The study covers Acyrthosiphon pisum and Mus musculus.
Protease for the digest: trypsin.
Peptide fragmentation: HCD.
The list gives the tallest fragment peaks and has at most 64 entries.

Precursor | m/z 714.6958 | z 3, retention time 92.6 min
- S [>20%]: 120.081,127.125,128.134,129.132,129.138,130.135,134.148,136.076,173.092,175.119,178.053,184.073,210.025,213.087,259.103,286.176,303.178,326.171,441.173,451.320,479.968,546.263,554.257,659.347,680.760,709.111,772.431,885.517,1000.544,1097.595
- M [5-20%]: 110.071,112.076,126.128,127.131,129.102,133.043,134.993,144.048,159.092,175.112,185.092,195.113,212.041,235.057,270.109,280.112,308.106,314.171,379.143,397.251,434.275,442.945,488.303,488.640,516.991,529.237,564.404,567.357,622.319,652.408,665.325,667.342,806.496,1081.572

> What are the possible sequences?
(-17.03)-QASGNLLC(+57.02)FAPDLIINEQR
Chance of being right: 99%
Next best: -

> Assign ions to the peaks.
120.081 (imm(F)), 133.043 (imm(C(cam))), 175.119 (y1), 259.103 (int(SGN)), 270.109 (b3), 303.178 (y2), 326.171 (int(PDL)), 379.143 (int(C(+57.02)FA)), 441.173 (b5), 529.237 (y4-NH3), 546.263 (y4), 554.257 (b6), 659.347 (y5), 667.342 (b7), 772.431 (y6), 885.517 (y7), 1000.544 (y8), 1097.595 (y9)